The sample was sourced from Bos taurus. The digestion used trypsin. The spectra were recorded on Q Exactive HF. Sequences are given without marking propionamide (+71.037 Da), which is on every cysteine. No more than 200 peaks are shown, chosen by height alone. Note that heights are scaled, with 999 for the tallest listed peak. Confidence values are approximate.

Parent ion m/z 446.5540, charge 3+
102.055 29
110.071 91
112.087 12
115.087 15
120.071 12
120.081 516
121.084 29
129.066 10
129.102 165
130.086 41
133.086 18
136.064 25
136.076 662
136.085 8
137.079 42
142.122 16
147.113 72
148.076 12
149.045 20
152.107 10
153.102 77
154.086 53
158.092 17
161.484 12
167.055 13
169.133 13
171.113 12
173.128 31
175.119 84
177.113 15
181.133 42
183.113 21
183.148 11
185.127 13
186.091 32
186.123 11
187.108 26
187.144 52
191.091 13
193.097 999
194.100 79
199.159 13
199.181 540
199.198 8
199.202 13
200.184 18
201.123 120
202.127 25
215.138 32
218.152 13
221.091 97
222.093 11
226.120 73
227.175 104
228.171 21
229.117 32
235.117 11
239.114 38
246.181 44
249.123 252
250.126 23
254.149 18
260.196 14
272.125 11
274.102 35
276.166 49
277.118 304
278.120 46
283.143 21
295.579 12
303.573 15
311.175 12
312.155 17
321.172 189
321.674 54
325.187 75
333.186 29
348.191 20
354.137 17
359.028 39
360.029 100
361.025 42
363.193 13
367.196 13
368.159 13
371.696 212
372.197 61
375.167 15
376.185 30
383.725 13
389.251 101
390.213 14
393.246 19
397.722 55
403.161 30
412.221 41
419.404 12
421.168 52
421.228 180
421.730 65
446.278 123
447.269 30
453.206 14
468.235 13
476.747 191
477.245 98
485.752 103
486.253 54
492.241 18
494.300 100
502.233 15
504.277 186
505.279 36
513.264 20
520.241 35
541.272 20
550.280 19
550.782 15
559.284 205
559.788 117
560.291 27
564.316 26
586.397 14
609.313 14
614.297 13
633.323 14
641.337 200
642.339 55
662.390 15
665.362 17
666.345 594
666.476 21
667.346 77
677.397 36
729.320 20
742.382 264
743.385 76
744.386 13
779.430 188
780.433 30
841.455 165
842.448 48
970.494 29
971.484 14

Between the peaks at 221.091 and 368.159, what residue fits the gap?
The match is phenylalanine (F): gap 147.068, residue mass 147.068.

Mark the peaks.
193.097 -> a2 | 136.076 -> Y immonium | 120.081 -> F immonium | 277.118 -> internal FE | 742.382 -> y6 | 249.123 -> internal FE-CO | 371.696 -> y6²⁺ | 559.284 -> y9²⁺ | 641.337 -> y5 | 476.747 -> y8-H2O²⁺ | 321.172 -> y5²⁺ | 504.277 -> y4 | 421.228 -> y7²⁺ | 841.455 -> y7 | 201.123 -> internal VT | 559.788 -> y9²⁺ 13C | 485.752 -> y8²⁺ | 389.251 -> y3 | 477.245 -> y8-H2O²⁺ 13C | 221.091 -> b2 | 110.071 -> H immonium | 175.119 -> y1 | 194.100 -> a2 13C | 743.385 -> y6 13C | 421.730 -> y7²⁺ 13C | 372.197 -> y6²⁺ 13C | 642.339 -> y5 13C | 321.674 -> y5²⁺ 13C | 486.253 -> y8²⁺ 13C | 187.144 -> internal IT-CO | 276.166 -> y2 | 278.120 -> internal FE 13C | 137.079 -> Y immonium 13C | 412.221 -> y7-H2O²⁺ | 239.114 -> internal TH | 505.279 -> y4 13C | 215.138 -> internal IT | 229.117 -> internal EV | 173.128 -> internal VT-CO | 376.185 -> internal FEV | 970.494 -> y8 | 121.084 -> F immonium 13C | 102.055 -> E immonium | 560.291 -> y9²⁺ 13C2 | 202.127 -> internal VT 13C | 250.126 -> internal FE-CO 13C | 183.113 -> internal VT-H2O | 550.280 -> y9-H2O²⁺ | 158.092 -> y1-NH3 | 550.782 -> y9-H2O²⁺ 13C | 453.206 -> internal VTHD | 744.386 -> y6 13C2 | 368.159 -> b3 | 112.087 -> R-NH3 immonium | 186.123 -> y3-H2O²⁺ | 222.093 -> b2 13C

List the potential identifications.
#1 GYFEVTHDITR (99%)

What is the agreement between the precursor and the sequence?
Expected m/z 446.5543; deviation -0.7 ppm.

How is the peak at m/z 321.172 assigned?
m/z 321.172 is identified as y5²⁺, representing the last 5 residues (HDITR), charge 2+.

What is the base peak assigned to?
m/z 193.097 is labelled a2, which refers to the first 2 residues (GY), charge 1+, minus CO.